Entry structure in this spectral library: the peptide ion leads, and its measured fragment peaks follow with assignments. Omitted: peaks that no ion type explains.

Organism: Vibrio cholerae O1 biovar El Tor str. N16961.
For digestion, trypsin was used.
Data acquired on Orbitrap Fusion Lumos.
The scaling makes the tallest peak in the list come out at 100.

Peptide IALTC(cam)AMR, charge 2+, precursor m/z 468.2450
157.134 50 a2
158.092 11 y1-NH3
175.119 41 y1
185.129 52 b2
537.226 33 y4
638.275 78 y5
751.359 100 y6
822.396 86 y7
Conf.: 99%

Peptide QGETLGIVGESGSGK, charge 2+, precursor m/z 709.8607
101.071 6 a1
102.055 4 imm. E
129.103 6 y1-H2O
147.113 4 y1
158.093 3 a2
168.077 8 b2-H2O
169.061 7 b2-NH3
186.087 11 b2
187.072 4 internal GE
204.135 9 y2
213.087 5 internal ET-H2O
231.098 3 internal ET
270.108 5 internal GET-H2O
288.119 4 internal GET
291.167 9 y3
297.120 9 b3-H2O
298.103 13 b3-NH3
315.130 18 b3
348.189 13 y4
398.167 11 b4-H2O
399.151 23 b4-NH3
416.178 5 b4
435.220 31 y5
511.252 6 b5-H2O
512.236 6 b5-NH3
564.263 8 y6
568.273 9 b6-H2O
569.258 19 b6-NH3
603.271 4 y7-H2O
621.285 62 y7
681.356 9 b7-H2O
700.855 40 p-H2O^2+
702.341 5 y8-H2O
720.353 71 y8
780.425 6 b8-H2O
833.437 18 y9
872.450 6 y10-H2O
890.458 100 y10
966.488 3 b10-H2O
1003.542 26 y11
1104.593 22 y12
1233.637 6 y13
1290.655 7 y14
Conf.: 99%